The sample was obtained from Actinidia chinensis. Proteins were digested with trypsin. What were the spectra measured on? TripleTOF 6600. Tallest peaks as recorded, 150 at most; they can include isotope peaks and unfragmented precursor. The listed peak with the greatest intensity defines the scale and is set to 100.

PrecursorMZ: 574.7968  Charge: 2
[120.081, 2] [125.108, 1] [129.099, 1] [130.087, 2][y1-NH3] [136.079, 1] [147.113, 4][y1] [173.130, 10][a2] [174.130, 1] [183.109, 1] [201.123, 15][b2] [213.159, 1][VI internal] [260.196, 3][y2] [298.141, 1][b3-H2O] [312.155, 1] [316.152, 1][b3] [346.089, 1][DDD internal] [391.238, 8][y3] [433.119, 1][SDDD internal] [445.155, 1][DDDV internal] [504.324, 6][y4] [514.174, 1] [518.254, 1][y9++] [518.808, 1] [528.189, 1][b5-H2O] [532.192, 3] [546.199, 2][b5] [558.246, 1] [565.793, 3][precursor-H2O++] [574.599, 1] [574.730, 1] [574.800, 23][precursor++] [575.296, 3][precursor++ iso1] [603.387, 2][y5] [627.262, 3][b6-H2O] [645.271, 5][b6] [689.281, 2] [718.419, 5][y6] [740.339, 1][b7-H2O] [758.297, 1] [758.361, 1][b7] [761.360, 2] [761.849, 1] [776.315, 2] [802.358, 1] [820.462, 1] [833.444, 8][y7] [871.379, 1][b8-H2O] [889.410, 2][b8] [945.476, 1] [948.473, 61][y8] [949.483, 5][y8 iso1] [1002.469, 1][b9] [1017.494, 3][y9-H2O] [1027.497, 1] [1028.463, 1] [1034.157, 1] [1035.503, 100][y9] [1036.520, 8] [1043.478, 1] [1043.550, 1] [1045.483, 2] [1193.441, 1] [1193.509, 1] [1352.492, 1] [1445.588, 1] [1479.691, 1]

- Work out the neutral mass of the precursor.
  The m/z less the proton mass (1.00728), all multiplied by 2, is 1147.579 Da.

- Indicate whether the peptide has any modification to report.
  None.

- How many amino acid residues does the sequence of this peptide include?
  Peptide length = 10 residues.

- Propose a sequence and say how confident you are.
  ISDDDVIMIK
Estimated probability: 0.99

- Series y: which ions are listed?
  y1, y2, y3, y4, y5, y6, y7, y8 and y9.

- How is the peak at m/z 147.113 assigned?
  That peak, m/z 147.113, is y1: the last residue (K), charge 1+.

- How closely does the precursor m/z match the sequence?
  Since the calculated m/z is 574.7970, the error works out to -0.4 ppm.

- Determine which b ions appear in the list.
  b2, b3, b5, b6, b7, b8 and b9.